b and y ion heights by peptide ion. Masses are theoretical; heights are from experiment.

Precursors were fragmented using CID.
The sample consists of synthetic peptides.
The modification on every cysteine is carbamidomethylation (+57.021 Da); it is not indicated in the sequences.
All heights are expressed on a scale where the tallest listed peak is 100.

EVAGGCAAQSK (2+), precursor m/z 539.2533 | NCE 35
229.118 13 b2
234.145 28 y2
300.155 5 b3
357.177 5 b4
361.169 3 y7(2+)
362.203 22 y3
389.679 8 y8(2+)
414.198 13 b5
425.198 100 y9(2+)
433.241 21 y4
504.278 43 y5
574.229 15 b6
645.266 3 b7
664.308 25 y6
716.303 5 b8
721.330 26 y7
778.351 60 y8
844.362 6 b9
849.388 50 y9
931.394 11 b10
948.457 2 y10

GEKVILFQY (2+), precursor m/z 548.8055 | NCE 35
182.081 14 y1
187.071 1 b2
264.163 1 b5(2+)
310.140 27 y2
315.166 4 b3
320.705 1 b6(2+)
394.239 5 b7(2+)
414.235 13 b4
455.773 1 y7(2+)
457.208 50 y3
458.269 51 b8(2+)
520.295 19 y8(2+)
527.319 100 b5
570.292 64 y4
640.403 68 b6
683.376 12 y5
782.445 13 y6
787.471 48 b7
910.540 5 y7
915.530 49 b8
1039.582 1 y8

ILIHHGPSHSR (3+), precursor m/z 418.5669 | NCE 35
175.119 13 y1
200.109 4 y3(2+)
227.175 19 b2
262.151 2 y2
292.151 1 y5(2+)
307.692 1 b5(2+)
320.662 8 y6(2+)
336.203 6 b6(2+)
340.259 100 b3
384.729 4 b7(2+)
389.191 87 y7(2+)
399.210 26 y3
428.245 2 b8(2+)
457.721 26 y8(2+)
477.318 16 b4
486.242 14 y4
496.775 9 b9(2+)
514.263 99 y9(2+)
540.291 6 b10(2+)
570.805 25 y10(2+)
583.295 18 y5
614.377 2 b5
640.316 5 y6
671.399 1 b6
768.452 1 b7
777.375 6 y7